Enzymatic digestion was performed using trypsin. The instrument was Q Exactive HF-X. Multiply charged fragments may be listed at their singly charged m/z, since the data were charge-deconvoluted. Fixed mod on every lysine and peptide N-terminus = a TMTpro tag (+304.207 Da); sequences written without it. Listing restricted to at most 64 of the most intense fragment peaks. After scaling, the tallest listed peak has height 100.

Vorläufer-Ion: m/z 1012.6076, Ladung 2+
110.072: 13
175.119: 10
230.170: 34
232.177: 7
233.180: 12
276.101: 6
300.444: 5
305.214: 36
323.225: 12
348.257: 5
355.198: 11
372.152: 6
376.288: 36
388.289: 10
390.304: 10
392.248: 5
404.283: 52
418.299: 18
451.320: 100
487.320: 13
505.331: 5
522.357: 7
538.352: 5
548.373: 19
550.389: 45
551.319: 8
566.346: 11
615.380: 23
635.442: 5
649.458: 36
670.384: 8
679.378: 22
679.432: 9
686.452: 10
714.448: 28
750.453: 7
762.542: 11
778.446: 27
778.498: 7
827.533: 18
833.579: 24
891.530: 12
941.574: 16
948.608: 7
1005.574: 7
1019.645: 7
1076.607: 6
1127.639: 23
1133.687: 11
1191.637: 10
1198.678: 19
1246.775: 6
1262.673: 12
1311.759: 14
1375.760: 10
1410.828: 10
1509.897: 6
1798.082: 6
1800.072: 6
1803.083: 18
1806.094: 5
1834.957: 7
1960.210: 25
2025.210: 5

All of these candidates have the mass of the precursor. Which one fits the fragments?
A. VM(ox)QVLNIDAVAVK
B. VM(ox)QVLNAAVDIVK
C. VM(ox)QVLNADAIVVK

Option C, VM(ox)QVLNADAIVVK. b and y ions matched in the spectrum: 11 for A, 14 for B and 19 for C.

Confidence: 99%
Peak identities: 276.101: internal-M(ox)Q, 305.214: cleaved tag, 372.152: internal-NADA, 376.288: a1, 404.283: b1, 451.320: y1, 487.320: b2-CH4SO, 550.389: y2, 551.319: b2, 615.380: y9-NH3++, 649.458: y3, 679.378: b3, 714.448: b4-CH4SO, 750.453: a4, 762.542: y4, 778.446: b4, 827.533: b5-CH4SO, 833.579: y5, 891.530: b5, 941.574: b6-CH4SO, 948.608: y6, 1005.574: b6, 1019.645: y7, 1076.607: b7, 1127.639: b8-CH4SO, 1133.687: y8, 1191.637: b8, 1198.678: b9-CH4SO, 1246.775: y9, 1262.673: b9, 1311.759: b10-CH4SO, 1375.760: b10, 1410.828: b11-CH4SO, 1509.897: b12-CH4SO